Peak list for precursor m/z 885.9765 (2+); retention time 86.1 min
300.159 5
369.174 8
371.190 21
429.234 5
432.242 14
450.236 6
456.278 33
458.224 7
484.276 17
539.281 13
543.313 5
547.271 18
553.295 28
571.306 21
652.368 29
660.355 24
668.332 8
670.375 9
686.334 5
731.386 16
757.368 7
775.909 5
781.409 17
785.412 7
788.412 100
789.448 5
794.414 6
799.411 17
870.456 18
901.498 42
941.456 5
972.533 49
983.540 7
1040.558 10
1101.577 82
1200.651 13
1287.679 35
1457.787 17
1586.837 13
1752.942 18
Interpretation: AIEGLSVEALGALDGDLK
Posterior probability: 0.99
Elemental formula: C77H131N19O28
Calculated monoisotopic mass: 1769.9411 Da
Mass error: -1.5 ppm
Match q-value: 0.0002
Observed mass: 1769.938 Da
Residues whose order the peaks leave open: A1-I2, G15-K18
Explained peaks:
b4 371.190
internal LSVE 429.234
y4 432.242
a5 456.278
b5 484.276
a6 543.313
y5 547.271
b6-H2O 553.295
b6 571.306
b7-H2O 652.368
y6 660.355
b7 670.375
y7 731.386
b8-H2O 781.409
y16-NH3^2 785.412
y8 788.412
b8 799.411
b9 870.456
y9 901.498
y10 972.533
b10 983.540
b11 1040.558
y11 1101.577
y12 1200.651
y13 1287.679
y15 1457.787
y16 1586.837

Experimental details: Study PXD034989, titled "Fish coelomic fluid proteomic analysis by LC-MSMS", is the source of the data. Enzyme used for proteolysis: trypsin. Analysis was carried out on timsTOF Pro.